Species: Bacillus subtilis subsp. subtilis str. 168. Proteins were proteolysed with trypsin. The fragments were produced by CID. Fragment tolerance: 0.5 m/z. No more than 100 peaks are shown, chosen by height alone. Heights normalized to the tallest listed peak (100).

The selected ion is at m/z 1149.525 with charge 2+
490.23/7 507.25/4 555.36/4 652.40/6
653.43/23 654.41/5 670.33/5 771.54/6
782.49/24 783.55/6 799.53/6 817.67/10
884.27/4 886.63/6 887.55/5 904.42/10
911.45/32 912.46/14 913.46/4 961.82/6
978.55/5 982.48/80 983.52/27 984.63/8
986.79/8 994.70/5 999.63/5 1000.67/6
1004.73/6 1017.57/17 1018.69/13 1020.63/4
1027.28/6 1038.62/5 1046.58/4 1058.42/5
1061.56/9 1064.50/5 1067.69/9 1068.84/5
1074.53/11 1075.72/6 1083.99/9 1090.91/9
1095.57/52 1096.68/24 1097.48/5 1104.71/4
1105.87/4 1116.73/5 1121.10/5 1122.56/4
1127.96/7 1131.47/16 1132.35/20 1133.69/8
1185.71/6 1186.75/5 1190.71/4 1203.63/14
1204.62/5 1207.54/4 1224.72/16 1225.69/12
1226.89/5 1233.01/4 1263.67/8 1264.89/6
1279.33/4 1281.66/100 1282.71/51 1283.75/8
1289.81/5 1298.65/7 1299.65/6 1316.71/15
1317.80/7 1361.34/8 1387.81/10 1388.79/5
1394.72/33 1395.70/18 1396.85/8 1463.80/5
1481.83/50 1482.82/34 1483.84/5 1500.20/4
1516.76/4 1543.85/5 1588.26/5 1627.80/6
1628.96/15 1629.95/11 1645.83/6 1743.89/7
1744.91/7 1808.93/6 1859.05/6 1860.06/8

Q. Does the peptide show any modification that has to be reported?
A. No modification to report.

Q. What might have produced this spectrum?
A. YYLDDFSLGEIAEEYEVSR [99%]

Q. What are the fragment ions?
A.
ion	m/z
y4	490.23
b4	555.36
b5-H2O	652.40
y5	653.43
y5 isotope	654.41
b5	670.33
y6	782.49
y6 isotope	783.55
b6-H2O	799.53
b7	904.42
y7	911.45
y7 isotope	912.46
y8	982.48
y8 isotope	983.52
y17^2	986.79
b8-H2O	999.63
b8	1017.57
b8 isotope	1018.69
a9	1046.58
b9	1074.53
b9 isotope	1075.72
y9	1095.57
y9 isotope	1096.68
b10-H2O	1185.71
b10-H2O isotope	1186.75
b10	1203.63
b10 isotope	1204.62
y10	1224.72
y10 isotope	1225.69
y11-H2O	1263.67
y11	1281.66
y11 isotope	1282.71
b11-H2O	1298.65
b11-H2O isotope	1299.65
b11	1316.71
b11 isotope	1317.80
b12	1387.81
b12 isotope	1388.79
y12	1394.72
y12 isotope	1395.70
y13-H2O	1463.80
y13	1481.83
y13 isotope	1482.82
b13	1516.76
b14-H2O	1627.80
y14	1628.96
y14 isotope	1629.95
b14	1645.83
y15	1743.89
y15 isotope	1744.91
b15	1808.93
y16	1859.05
y16 isotope	1860.06

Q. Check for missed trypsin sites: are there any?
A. There are none.

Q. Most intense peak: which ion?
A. The peak at m/z 1281.66 is assigned to y11, which represents the last 11 residues (GEIAEEYEVSR), charge 1+.

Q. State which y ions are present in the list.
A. y4, y5, y6, y7, y8, y9, y10, y11, y12, y13, y14, y15, y16 and y17.

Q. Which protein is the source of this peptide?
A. UPF0122 protein YlxM (ylxM, P37104), residues 31 to 49.